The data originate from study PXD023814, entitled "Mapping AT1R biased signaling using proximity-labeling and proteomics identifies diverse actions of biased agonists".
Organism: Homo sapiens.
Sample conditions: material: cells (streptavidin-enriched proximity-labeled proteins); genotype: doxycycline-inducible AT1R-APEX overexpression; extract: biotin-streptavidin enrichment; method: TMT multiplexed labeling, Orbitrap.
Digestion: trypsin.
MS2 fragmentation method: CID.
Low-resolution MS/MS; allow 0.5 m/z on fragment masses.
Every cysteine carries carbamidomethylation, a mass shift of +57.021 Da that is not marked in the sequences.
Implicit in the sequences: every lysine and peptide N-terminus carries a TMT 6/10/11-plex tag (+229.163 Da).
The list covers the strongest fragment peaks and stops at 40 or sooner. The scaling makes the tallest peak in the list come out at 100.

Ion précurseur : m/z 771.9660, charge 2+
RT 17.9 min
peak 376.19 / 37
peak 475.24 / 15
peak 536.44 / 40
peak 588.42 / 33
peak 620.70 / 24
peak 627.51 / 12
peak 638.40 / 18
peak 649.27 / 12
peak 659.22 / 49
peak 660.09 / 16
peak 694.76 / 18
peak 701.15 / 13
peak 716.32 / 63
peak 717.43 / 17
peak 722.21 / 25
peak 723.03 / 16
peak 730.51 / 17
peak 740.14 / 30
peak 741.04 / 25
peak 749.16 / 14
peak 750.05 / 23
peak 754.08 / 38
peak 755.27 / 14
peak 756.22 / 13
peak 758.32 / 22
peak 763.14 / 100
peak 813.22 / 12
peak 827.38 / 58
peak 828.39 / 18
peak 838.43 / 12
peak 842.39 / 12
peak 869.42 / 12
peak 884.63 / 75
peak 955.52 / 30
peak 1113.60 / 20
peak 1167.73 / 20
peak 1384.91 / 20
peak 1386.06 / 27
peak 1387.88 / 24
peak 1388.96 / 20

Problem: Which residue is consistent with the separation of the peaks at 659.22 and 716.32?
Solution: The gap amounts to 57.10; the matching residue is glycine (G) at residue mass 57.02.

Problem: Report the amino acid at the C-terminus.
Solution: Lysine (K)

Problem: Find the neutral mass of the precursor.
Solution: 1541.917 Da, calculated as (m/z − 1.00728) × 2.

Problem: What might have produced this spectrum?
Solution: SLGTAGPPSAVK (99%)

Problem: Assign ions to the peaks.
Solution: 376.19 y1, 475.24 y2, 588.42 b4, 659.22 b5, 660.09 b5 iso1, 716.32 b6, 717.43 b6 iso1, 730.51 y5, 763.14 precursor-H2O++, 813.22 b7, 827.38 y6, 828.39 y6 iso1, 884.63 y7, 955.52 y8, 1113.60 y10, 1167.73 b11